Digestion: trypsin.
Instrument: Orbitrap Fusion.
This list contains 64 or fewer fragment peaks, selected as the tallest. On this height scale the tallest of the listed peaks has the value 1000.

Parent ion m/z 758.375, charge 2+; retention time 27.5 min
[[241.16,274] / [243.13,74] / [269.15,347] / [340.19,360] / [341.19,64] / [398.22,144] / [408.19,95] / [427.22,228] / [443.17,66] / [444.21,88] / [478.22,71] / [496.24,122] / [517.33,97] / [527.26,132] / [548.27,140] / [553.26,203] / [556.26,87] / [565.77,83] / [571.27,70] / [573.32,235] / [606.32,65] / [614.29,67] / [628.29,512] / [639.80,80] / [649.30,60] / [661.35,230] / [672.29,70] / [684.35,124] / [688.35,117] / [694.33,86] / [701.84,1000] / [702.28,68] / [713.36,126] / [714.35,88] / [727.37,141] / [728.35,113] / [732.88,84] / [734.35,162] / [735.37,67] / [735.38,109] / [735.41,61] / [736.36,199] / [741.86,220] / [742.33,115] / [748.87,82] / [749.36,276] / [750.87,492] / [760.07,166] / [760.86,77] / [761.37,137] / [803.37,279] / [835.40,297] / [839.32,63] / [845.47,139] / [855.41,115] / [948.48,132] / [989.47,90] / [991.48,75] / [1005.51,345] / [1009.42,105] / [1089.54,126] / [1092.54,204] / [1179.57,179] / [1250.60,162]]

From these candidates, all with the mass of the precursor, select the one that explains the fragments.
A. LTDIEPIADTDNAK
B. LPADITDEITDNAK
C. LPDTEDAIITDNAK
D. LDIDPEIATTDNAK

Answer C: LPDTEDAIITDNAK.

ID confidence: secure
Peak labels:
mz,ion
548.27,y5
661.35,y6
845.47,y8
1089.54,y10
701.84,y13^2+
427.22,b4
556.26,b5
742.33,b7
855.41,b8
443.17,PDTE internal
444.21,ITDN internal